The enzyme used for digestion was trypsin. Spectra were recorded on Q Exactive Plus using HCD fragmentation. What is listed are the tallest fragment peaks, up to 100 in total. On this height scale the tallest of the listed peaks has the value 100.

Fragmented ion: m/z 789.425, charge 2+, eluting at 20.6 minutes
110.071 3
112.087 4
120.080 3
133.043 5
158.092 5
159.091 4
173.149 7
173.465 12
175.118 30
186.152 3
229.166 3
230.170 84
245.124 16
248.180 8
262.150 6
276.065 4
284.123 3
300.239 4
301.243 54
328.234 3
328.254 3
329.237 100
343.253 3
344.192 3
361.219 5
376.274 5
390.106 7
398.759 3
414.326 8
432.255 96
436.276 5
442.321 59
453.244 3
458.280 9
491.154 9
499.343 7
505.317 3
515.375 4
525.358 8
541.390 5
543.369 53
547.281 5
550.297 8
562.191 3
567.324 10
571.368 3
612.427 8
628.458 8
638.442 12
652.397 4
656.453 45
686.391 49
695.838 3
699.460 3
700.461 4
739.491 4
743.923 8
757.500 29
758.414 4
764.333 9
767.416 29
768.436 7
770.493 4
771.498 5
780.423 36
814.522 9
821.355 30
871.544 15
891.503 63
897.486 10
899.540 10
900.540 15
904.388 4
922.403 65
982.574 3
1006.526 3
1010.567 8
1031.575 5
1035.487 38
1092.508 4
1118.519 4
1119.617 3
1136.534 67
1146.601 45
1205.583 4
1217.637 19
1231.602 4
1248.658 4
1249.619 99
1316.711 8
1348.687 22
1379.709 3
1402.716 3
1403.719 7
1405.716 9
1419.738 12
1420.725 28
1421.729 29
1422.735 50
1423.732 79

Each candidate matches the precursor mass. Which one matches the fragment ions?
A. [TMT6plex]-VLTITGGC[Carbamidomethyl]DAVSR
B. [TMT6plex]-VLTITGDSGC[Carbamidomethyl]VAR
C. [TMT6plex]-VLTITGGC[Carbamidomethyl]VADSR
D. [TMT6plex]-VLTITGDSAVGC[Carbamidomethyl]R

Answer: A
Tally of matched b and y ions: 22 for A, 14 for B, 19 for C and 14 for D.

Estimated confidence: 99%
Interpreted peaks:
y_1+	175.118
y_2+	262.150
y_3+	361.219
y_4+	432.255
y_5+	547.281
y_7+	764.333
y_8+	821.355
y_9+	922.403
y_10+	1035.487
y_11+	1136.534
y_12+	1249.619
b_1+	329.237
b_2+	442.321
b_3+	543.369
b_4+	656.453
b_5+	757.500
b_6+	814.522
b_7+	871.544
b_8+	1031.575
b_9+	1146.601
b_10+	1217.637
b_11+	1316.711
y_1-NH3+	158.092
y_2-NH3+	245.124
y_3-NH3+	344.192
y_9-H2O+	904.388
y_11-H2O+	1118.519
y_12-H2O+	1231.602
b_3-H2O+	525.358
b_4-H2O+	638.442
b_5-H2O+	739.491
a_1+	301.243
a_2+	414.326
a_3+	515.375
a_4+	628.458
parent-H2O++	780.423
int C[Carbamidomethyl]D	276.065
int GGC[Carbamidomethyl]D	390.106
Imm-R-NH3	112.087
Imm-C(cam)	133.043
cleaved tag	230.170
Likely co-fragmented peptide: [TMT6plex]-VELDPNLPPPTR, charge 2, m/z 788.95; its peaks: b_2+ 458.280, y_5+ 567.324, b_3+ 571.368, b_4+ 686.391, y_8+ 891.503, b_6+ 897.486, y_9+ 1006.526, b_7+ 1010.567, y_10+ 1119.617, y_11+ 1248.658